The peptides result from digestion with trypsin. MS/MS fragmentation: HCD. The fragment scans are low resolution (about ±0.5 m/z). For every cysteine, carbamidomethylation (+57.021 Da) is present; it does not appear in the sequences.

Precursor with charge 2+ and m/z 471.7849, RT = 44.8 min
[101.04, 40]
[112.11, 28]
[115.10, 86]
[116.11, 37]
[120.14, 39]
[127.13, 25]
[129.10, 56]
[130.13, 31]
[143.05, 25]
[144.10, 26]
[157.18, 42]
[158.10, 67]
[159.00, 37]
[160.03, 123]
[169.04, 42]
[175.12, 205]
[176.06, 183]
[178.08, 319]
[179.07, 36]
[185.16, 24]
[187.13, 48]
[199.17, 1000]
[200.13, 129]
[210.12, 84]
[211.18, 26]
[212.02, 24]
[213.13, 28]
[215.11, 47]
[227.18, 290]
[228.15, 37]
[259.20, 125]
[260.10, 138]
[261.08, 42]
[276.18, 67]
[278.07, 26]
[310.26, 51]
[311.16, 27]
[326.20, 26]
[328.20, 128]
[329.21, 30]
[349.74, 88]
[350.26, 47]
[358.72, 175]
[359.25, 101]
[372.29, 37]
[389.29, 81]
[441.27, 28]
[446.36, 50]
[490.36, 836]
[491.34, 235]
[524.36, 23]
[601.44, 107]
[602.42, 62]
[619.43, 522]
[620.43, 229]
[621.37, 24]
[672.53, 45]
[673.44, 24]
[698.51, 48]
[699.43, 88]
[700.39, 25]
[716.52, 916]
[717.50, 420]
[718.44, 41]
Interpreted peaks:
y1+: 175.12
y2+: 276.18
y3+: 389.29
y4+: 490.36
y5+: 619.43
y6+: 716.52
y6++: 358.72
b2+: 227.18
y1-H2O+: 157.18
y1-NH3+: 158.10
y2-NH3+: 259.20
y3-NH3+: 372.29
y5-H2O+: 601.44
y6-H2O+: 698.51
y6-NH3+: 699.43
y6-H2O++: 349.74
a2+: 199.17
y4+ M+1: 491.34
y5+ M+1: 620.43
y6-NH3+ M+1: 700.39
y6+ M+1: 717.50
Suggested sequence: LIPETLTR
How sure: 99%
Cleavages seen: 6 of 7
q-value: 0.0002
Order taken from the database: none